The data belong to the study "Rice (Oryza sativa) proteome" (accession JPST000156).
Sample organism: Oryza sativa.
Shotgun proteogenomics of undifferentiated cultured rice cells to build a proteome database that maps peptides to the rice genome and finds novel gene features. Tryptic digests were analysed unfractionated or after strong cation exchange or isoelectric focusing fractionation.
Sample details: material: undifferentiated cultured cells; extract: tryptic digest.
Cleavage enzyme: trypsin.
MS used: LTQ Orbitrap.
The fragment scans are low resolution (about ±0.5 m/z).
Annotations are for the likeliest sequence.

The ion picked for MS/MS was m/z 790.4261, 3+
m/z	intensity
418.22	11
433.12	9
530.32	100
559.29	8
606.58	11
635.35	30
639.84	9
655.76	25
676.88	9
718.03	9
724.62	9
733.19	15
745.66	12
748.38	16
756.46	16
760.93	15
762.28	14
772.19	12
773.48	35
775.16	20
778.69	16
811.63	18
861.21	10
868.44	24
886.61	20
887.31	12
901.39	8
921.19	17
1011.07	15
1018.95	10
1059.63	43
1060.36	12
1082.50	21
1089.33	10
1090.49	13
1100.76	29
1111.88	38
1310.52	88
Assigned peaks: 530.32 = y10++, 635.35 = y6, 655.76 = b13++, 748.38 = y7, 762.28 = b15++, 811.63 = b16++, 868.44 = b17++, 887.31 = y17++, 1011.07 = b20++, 1059.63 = y10, 1082.50 = b11-H2O, 1100.76 = b11, 1111.88 = b22++, 1310.52 = b13
Proposed sequence: IISLGIGDTTEPIPDVITNAMAK
Posterior probability: 60%